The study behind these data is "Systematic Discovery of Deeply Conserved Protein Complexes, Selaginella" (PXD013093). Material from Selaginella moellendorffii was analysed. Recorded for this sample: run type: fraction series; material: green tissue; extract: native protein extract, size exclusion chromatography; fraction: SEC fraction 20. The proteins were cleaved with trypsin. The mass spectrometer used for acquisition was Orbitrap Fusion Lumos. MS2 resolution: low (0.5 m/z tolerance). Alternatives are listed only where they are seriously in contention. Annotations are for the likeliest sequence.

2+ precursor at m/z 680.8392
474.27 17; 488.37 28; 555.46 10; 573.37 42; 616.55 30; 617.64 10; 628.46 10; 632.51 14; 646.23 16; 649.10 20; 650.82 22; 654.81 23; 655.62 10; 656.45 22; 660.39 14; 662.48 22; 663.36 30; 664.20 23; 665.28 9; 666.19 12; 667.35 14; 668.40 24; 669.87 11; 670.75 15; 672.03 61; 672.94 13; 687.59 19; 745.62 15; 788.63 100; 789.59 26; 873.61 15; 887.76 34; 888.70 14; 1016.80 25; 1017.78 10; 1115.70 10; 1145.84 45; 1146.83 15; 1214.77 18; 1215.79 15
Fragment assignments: 474.27 (b4+) | 488.37 (y4+) | 555.46 (b5-H2O+) | 573.37 (b5+) | 616.55 (y5+) | 617.64 (y5+ isotope) | 656.45 (b6-H2O+) | 672.03 (p-H2O++) | 687.59 (y6+) | 745.62 (b7+) | 788.63 (y7+) | 789.59 (y7+ isotope) | 873.61 (b8+) | 887.76 (y8+) | 888.70 (y8+ isotope) | 1016.80 (y9+) | 1017.78 (y9+ isotope) | 1115.70 (b10+) | 1145.84 (y10+) | 1146.83 (y10+ isotope) | 1214.77 (b11+) | 1215.79 (b11+ isotope)
Ranking:
- SQEEVTAQNQVK (0.99)
Modified residues: none; Molecular formula: C55H93N17O23; Calculated mass: 1359.6630 Da; Precursor mass error: +0.6 ppm; Share of listed intensity explained: 66%; Backbone bonds with an ion: 9 of 11; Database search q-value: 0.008; Protein match: PUA domain-containing protein (SELMODRAFT_417664, D8S364); Residues: 14-25; Protein's organism: Selaginella moellendorffii; Precursor neutral mass: 1359.664 Da; Residues whose order the peaks leave open: S1-Q2, N9-Q10